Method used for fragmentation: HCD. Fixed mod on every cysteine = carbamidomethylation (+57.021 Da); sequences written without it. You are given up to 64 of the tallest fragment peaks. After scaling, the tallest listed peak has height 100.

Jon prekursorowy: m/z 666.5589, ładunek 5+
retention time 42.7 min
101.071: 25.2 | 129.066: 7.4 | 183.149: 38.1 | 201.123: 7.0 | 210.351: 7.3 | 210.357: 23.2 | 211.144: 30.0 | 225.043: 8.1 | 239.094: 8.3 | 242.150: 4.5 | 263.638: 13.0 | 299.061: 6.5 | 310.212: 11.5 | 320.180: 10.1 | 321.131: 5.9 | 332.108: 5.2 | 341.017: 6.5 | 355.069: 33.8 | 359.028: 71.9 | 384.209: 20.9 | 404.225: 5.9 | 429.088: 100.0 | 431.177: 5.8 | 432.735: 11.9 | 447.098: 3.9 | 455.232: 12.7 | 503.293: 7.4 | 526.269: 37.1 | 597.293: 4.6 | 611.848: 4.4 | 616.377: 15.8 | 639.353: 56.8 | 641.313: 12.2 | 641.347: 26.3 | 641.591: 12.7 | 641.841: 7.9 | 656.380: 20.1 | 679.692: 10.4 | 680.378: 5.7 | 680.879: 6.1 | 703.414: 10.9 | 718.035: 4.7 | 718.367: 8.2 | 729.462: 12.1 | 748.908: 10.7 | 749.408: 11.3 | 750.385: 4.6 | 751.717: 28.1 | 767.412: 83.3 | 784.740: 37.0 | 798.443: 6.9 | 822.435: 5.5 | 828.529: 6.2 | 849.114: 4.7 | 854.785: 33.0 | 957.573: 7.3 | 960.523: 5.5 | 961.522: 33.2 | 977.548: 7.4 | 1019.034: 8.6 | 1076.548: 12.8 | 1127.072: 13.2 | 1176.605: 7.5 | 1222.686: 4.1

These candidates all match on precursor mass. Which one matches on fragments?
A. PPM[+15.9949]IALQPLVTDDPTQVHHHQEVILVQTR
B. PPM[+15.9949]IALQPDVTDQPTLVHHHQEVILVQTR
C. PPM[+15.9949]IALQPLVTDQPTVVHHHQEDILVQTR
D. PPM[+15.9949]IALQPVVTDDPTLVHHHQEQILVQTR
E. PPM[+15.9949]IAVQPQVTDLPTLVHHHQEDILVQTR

Best fit: A
In terms of matched b and y ions, the counts are 28 for A, 17 for B, 19 for C, 10 for D and 6 for E.

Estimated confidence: secure, 99%
Peak annotations:
* 101.071 = Q immonium
* 183.149 = internal-PL-CO
* 201.123 = internal-VT
* 211.144 = internal-PL
* 242.150 = internal-LQ
* 310.212 = internal-PLV
* 332.108 = internal-TDD
* 404.225 = y3+
* 431.177 = internal-VTDD
* 455.232 = b4+
* 503.293 = y4+
* 526.269 = b5+
* 611.848 = y10++
* 616.377 = y5+
* 639.353 = b6+
* 641.313 = internal-PLVTDD
* 641.347 = y16+++
* 679.692 = y17+++
* 680.378 = y11++
* 680.879 = y11++ iso1
* 703.414 = b7-CH4SO+
* 718.035 = y18+++
* 718.367 = y18+++ iso1
* 729.462 = y6+
* 748.908 = y12++
* 749.408 = b7-H2O+
* 750.385 = b7-NH3+
* 751.717 = y19+++
* 767.412 = b7+
* 784.740 = y20+++
* 798.443 = y13++
* 822.435 = y21+++
* 828.529 = y7+
* 854.785 = y22+++
* 957.573 = y8+
* 960.523 = b9-NH3+
* 961.522 = y16++
* 977.548 = b9+
* 1019.034 = y17++
* 1076.548 = y18++
* 1127.072 = y19++
* 1176.605 = y20++
* 1222.686 = y10+